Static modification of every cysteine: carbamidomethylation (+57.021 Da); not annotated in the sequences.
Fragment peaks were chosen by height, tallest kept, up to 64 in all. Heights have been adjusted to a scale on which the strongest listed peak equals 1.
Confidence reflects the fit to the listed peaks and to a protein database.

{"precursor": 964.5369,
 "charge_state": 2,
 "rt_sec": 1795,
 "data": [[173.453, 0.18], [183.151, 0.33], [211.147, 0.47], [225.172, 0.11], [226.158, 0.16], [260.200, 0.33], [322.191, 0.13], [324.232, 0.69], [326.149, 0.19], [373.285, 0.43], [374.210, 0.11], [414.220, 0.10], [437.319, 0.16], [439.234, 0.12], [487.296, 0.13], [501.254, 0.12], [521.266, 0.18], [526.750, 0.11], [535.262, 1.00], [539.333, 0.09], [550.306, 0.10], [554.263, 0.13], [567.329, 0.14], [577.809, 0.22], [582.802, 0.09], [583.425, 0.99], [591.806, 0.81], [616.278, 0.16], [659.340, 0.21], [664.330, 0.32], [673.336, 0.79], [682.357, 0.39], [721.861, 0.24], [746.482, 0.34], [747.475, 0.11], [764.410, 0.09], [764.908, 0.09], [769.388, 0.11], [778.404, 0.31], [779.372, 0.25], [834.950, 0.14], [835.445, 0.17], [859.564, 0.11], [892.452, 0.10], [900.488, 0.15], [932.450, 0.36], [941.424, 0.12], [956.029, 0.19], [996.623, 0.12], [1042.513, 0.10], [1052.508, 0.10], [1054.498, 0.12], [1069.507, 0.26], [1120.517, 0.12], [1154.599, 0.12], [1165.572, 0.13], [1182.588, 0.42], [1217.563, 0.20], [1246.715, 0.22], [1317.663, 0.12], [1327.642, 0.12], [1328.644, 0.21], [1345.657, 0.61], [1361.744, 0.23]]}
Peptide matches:
1. KPNNLN(+0.98)SYHLYPILLK (0.99)
Monoisotopic mass: 1927.0567 Da
Precursor error: +1.3 ppm
Intensity explained: 82%
Bonds covered: 12 of 15
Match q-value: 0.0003
Protein's organism: Fusobacterium nucleatum
Fragment ions: {"183.151": "PI-CO internal", "211.147": "PI internal", "226.158": "b2", "260.200": "y2", "322.191": "b3-H2O", "324.232": "PIL internal", "326.149": "PNN internal", "373.285": "y3", "374.210": "LYP internal", "439.234": "PNNL internal", "487.296": "LYPI internal", "526.750": "b9-NH3++", "535.262": "b9++", "539.333": "a5", "550.306": "b5-NH3", "554.263": "PNNLN(+0.98) internal", "567.329": "b5", "582.802": "b10-H2O++", "583.425": "y5", "591.806": "b10++", "664.330": "b6-H2O", "673.336": "b11++", "682.357": "b6", "721.861": "b12++", "746.482": "y6", "769.388": "b7", "778.404": "b13++", "834.950": "b14++", "835.445": "b14++ M+1", "859.564": "y7", "900.488": "y15++", "932.450": "b8", "956.029": "p-NH3++", "996.623": "y8", "1069.507": "b9", "1154.599": "a10", "1165.572": "b10-NH3", "1182.588": "b10", "1246.715": "y10", "1317.663": "a11", "1327.642": "b11-H2O", "1328.644": "b11-NH3", "1345.657": "b11", "1361.744": "y11"}

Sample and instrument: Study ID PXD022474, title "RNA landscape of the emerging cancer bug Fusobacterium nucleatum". Source species: Fusobacterium nucleatum subsp. nucleatum ATCC 23726. Conditions of this sample: strain: ATCC 23726. The digesting enzyme was trypsin. MS instrument: Orbitrap Fusion | fragmentation: HCD.